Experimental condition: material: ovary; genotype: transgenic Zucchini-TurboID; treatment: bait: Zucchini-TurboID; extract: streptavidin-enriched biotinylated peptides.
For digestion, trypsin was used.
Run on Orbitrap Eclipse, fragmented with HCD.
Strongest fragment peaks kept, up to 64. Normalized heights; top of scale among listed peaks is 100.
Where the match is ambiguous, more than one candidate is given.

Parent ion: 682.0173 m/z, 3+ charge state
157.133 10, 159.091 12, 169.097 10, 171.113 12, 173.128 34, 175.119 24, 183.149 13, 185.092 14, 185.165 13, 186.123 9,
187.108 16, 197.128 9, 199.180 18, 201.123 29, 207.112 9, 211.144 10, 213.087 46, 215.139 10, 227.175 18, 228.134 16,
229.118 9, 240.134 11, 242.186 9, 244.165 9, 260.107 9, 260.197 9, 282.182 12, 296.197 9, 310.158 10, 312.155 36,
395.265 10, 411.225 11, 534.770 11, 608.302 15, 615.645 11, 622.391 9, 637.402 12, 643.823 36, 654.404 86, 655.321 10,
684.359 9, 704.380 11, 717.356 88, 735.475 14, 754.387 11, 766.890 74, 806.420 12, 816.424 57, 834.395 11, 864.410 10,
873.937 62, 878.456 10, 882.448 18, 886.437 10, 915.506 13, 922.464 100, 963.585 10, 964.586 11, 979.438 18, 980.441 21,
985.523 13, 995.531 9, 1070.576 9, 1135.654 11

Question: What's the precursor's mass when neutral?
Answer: The calculation (m/z − 1.00728) × 3 returns 2043.030 Da.

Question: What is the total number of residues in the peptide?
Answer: 19 residues.

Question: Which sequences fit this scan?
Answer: VTPDVVFAFGFRTNFGGGR (0.99)

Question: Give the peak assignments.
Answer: 173.128 (a2) | 175.119 (y1) | 185.092 (internal PD-CO) | 201.123 (b2) | 213.087 (internal PD) | 312.155 (internal PDV) | 411.225 (internal PDVV) | 534.770 (y10++) | 608.302 (y11++) | 643.823 (y12++) | 717.356 (y13++) | 766.890 (y14++) | 816.424 (y15++) | 873.937 (y16++) | 922.464 (y17++)